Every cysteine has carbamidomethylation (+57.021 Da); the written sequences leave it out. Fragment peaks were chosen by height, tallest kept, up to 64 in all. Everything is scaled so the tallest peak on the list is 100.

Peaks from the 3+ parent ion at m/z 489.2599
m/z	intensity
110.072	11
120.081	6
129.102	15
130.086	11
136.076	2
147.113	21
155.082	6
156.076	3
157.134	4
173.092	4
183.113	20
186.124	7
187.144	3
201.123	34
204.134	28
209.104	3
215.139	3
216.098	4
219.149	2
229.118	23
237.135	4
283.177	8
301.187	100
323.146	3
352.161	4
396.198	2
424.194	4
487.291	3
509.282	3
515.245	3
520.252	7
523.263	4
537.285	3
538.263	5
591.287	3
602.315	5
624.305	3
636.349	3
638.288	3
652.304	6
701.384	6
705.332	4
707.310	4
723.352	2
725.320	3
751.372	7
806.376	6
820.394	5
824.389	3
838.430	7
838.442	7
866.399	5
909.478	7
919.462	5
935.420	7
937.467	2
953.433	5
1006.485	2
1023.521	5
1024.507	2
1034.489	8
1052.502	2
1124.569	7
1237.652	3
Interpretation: LDLTNAHVDSVPGK [firm]
Modified residues: none
Molecular formula: C63H104N18O22
Calculated mass: 1464.7573 Da
Precursor error: +0.4 ppm
Share of listed intensity explained: 66%
Backbone bonds with an ion: 11 of 13
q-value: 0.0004
Precursor neutral mass: 1464.758 Da
Fragment annotation: 110.07 H immonium, 129.10 y1-H2O, 130.09 y1-NH3, 147.11 y1, 155.08 internal PG, 186.12 y2-H2O, 187.14 internal LT-CO, 201.12 a2, 204.13 y2, 209.10 internal AH, 215.14 internal LT, 216.10 internal TN, 229.12 b2, 237.14 internal HV, 283.18 y3-H2O, 301.19 y3, 323.15 internal NAH, 352.16 internal HVD, 424.19 internal TNAH, 487.29 y5, 602.32 y6, 701.38 y7, 838.44 y8, 909.48 y9, 1023.52 y10, 1124.57 y11, 1237.65 y12

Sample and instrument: Organisms in this study: Spodoptera frugiperda and Trichoplusia ni. The sample: strain: Sf21; material: cells; extract: tryptic peptides, high pH reversed-phase prefractionated; method: MaxQuant Andromeda peak list, HCD FTMS. Proteolytic enzyme: trypsin. These are deconvoluted peaks, so an ion of higher charge, the precursor included, can appear at its 1+ m/z.